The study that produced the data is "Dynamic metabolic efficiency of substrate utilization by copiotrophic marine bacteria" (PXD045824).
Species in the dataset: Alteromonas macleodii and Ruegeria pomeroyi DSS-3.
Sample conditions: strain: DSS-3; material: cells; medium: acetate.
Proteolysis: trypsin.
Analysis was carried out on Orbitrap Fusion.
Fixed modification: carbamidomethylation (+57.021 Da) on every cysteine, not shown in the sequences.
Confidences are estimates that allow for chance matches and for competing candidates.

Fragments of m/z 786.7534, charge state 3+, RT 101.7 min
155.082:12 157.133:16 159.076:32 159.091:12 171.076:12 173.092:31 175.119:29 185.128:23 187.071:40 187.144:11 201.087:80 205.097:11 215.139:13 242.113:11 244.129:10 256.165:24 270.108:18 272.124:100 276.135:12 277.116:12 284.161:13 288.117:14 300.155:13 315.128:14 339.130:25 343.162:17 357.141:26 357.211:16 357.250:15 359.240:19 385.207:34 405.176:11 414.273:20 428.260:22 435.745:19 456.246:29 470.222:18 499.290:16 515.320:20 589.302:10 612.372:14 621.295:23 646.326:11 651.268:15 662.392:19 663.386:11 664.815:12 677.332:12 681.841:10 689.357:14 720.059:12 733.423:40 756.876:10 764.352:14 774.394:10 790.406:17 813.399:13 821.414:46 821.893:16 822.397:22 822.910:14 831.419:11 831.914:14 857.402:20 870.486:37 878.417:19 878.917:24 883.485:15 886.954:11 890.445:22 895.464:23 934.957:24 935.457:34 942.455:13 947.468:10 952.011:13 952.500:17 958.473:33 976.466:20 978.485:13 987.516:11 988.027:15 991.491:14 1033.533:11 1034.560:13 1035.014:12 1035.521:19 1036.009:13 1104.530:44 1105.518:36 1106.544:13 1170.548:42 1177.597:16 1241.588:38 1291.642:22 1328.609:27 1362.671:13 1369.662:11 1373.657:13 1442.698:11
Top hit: AEALALKDALANGSYHAFTGPLK [almost certain]
Mods: none; Calculated mass: 2357.2379 Da; Cleavages seen: 17 of 22; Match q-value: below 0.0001; From protein: Bmp family protein (SPO0648, Q5LVQ2); Observed mass: 2357.238 Da; Stretches of unproven order: A1-E2, D8-A9, G13-S14, P21-K23
Assigned peaks:
- 272.124: b3
- 201.087: b2
- 733.423: y7
- 870.486: y8
- 385.207: b4
- 173.092: a2
- 456.246: b5
- 256.165: internal ALA
- 895.464: y17++
- 1291.642: y12
- 515.320: y5
- 414.273: y4
- 435.745: y8++
- 662.392: y6
- 357.211: a4
- 1177.597: y11
- 357.250: y3
- 883.485: b9
- 831.914: y16++ M+1
- 822.910: y16-NH3++
- 1362.671: y13
- 300.155: internal DAL
- 952.011: y18++
- 720.059: y21+++
- 831.419: y16++
- 987.516: y19++
- 1033.533: y9
- 646.326: y12++
- 886.954: y17-NH3++
- 244.129: a3
- 681.841: y13++
- 589.302: y11++
Apparently also in the isolation window: DATSLLDQAISHGAGETSAEQVR, 3+, precursor 786.05. Ions: y1 175.119, b2 187.071, b3 288.117, y6 689.357, y7 790.406, y9 976.466, y11 1104.530, y12 1241.588, y13 1328.609